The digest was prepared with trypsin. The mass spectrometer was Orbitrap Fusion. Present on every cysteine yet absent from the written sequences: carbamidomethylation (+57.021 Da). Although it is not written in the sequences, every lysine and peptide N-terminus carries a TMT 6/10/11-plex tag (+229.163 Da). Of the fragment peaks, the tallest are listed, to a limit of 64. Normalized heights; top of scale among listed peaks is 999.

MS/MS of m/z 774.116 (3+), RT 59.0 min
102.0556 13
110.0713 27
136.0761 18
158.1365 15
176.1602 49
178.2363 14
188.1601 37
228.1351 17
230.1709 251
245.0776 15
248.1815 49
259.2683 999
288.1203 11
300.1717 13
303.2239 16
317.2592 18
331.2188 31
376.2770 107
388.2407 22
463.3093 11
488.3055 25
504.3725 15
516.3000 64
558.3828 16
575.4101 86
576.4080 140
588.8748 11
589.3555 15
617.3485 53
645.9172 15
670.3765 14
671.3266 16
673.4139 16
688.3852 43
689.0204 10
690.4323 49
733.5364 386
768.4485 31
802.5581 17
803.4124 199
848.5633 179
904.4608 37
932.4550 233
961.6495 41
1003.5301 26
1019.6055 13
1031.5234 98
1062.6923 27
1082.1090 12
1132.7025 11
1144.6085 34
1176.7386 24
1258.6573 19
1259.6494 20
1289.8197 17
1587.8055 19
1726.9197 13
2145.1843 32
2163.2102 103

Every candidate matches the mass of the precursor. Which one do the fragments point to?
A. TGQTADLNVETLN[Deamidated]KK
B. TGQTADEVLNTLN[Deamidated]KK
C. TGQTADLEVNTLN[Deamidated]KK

Option B. Match counts for b and y ions: 14 for A, 19 for B and 16 for C.

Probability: 99%
Ions assigned: 733.5364 -> y2; 230.1709 -> cleaved tag; 932.4550 -> b7; 803.4124 -> b6; 848.5633 -> y3; 376.2770 -> y1; 1031.5234 -> b8; 516.3000 -> b3; 617.3485 -> b4; 688.3852 -> b5; 961.6495 -> y4; 904.4608 -> a7; 1144.6085 -> b9; 768.4485 -> prec-17^3; 331.2188 -> b1; 1062.6923 -> y5; 1003.5301 -> a8; 488.3055 -> a3; 1176.7386 -> y6; 388.2407 -> b2; 1587.8055 -> b13; 1258.6573 -> b10; 228.1351 -> int. LN; 1289.8197 -> y7; 303.2239 -> a1; 245.0776 -> int. DE; 589.3555 -> a4; 670.3765 -> b5-18; 102.0556 -> imm(E); 588.8748 -> y6^2; 288.1203 -> int. TAD